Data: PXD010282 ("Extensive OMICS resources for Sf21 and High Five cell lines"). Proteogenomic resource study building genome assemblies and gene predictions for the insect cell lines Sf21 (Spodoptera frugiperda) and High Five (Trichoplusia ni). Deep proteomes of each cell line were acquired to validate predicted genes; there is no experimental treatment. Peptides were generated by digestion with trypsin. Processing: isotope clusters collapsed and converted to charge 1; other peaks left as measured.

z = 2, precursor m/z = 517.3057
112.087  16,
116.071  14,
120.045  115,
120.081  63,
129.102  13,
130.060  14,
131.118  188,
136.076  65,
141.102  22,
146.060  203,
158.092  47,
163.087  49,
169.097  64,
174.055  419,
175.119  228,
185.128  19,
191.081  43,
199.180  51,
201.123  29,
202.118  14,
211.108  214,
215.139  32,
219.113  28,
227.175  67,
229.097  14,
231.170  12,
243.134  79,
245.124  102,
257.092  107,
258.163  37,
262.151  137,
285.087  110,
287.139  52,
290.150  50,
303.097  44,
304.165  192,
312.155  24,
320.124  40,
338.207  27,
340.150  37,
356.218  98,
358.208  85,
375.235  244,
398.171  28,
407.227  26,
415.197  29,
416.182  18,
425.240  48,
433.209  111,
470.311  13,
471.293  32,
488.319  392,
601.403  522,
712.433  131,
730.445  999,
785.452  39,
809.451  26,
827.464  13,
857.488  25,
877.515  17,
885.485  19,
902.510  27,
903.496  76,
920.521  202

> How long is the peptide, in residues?
The peptide has 8 residues.

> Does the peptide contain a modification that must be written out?
Yes. The peptide carries the following: oxidation to kynurenine on W2.

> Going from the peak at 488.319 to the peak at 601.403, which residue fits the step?
The residue matching the gap of 113.084 is leucine or isoleucine (L/I), residue mass 113.084.

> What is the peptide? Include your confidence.
LW(+3.99)ELLLSR
Confidence in the match: high, 90%

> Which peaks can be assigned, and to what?
y6 (730.445), y5 (601.403), y4 (488.319), y3 (375.235), y1 (175.119), y7 (920.521), b2 (304.165), y2 (262.151), y6-18 (712.433), b3 (433.209), y2-17 (245.124), internal ELL (356.218), y3-17 (358.208), internal EL (243.134), y7-17 (903.496), internal LL (227.175), internal LL-28 (199.180), y1-17 (158.092), internal W(+3.99)E (320.124), internal EL-28 (215.139), y4-17 (471.293), b3-18 (415.197), internal LS (201.123), internal ELL-18 (338.207), y7-18 (902.510), imm R-17 (112.087), y4-18 (470.311)

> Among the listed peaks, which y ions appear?
y1, y2, y3, y4, y5, y6 and y7.